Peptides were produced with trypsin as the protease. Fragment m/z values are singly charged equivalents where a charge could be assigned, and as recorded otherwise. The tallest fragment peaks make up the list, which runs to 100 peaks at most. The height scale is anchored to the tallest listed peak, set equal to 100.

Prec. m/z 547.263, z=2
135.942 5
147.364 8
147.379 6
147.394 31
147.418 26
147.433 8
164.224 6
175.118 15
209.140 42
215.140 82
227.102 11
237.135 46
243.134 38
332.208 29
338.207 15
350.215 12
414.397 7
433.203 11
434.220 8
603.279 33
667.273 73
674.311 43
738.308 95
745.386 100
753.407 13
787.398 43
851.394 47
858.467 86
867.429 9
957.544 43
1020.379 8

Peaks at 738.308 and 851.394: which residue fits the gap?
Subtraction gives 113.086, which matches the residue mass of leucine or isoleucine (L/I) (113.084).

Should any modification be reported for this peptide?
Yes. The peptide carries the following: oxidation on M6.

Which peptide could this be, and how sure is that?
ELLASM(+15.99)EER
P(correct): 99%
Alternatives: none in contention

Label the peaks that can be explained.
175.118 -> y1 | 433.203 -> y3 | 667.273 -> y5 | 738.308 -> y6 | 851.394 -> y7 | 243.134 -> b2 | 674.311 -> y6-CH4SO | 787.398 -> y7-CH4SO | 338.207 -> b3-H2O | 215.140 -> a2

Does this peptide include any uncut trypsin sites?
No missed cleavages.

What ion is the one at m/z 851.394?
Peak m/z 851.394 -> y7: the last 7 residues (LASMEER), charge 1+.

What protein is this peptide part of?
Kinesin-like protein KIF20B isoform X1 (LOC113499871, A0A7E5W7P1, Trichoplusia ni), residues 498 to 506.

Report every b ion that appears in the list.
b2.